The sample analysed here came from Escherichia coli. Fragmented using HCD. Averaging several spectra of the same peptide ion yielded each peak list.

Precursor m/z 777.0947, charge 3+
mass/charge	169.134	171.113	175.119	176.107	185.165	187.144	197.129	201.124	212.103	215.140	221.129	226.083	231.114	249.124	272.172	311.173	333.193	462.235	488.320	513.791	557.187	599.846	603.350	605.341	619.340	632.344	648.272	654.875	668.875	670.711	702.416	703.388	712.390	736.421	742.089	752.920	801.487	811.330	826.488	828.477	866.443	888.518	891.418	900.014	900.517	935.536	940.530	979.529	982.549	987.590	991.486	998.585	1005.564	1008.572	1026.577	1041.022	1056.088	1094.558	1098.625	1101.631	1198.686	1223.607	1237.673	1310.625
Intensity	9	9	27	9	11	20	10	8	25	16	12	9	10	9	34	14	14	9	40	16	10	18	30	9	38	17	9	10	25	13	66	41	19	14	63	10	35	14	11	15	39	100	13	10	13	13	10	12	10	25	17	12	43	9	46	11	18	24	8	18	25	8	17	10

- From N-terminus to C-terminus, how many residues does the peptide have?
  21 amino acid residues.

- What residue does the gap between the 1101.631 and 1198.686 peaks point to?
  Between the peaks lies a gap of 97.055, matching proline (P), for which the residue mass is 97.053.

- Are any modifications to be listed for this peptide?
  Yes, specifically carbamidomethylation on T10.

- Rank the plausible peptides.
  LTGMAFRVPT[Carbamidomethyl]PNVSVVDLTVR (confident, 99%)

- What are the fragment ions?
  - y1, 175.12
- a2, 187.14
- b2-H2O, 197.13
- b2, 215.14
- PNV internal, 311.17
- y4, 488.32
- y11^2+, 599.85
- y5, 603.35
- y6, 702.42
- b13-H2O^2+, 712.39
- y7, 801.49
- y8, 888.52
- y9, 987.59
- y10, 1101.63
- y11, 1198.69

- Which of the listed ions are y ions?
  y1, y4, y5, y6, y7, y8, y9, y10 and y11.

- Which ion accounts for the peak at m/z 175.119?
  You are looking at y1 at m/z 175.119, which corresponds to the last residue (R), charge 1+.

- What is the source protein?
  Glyceraldehyde-3-phosphate dehydrogenase A (gapA, P0A9B2), residues 226 to 246.

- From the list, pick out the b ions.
  b2.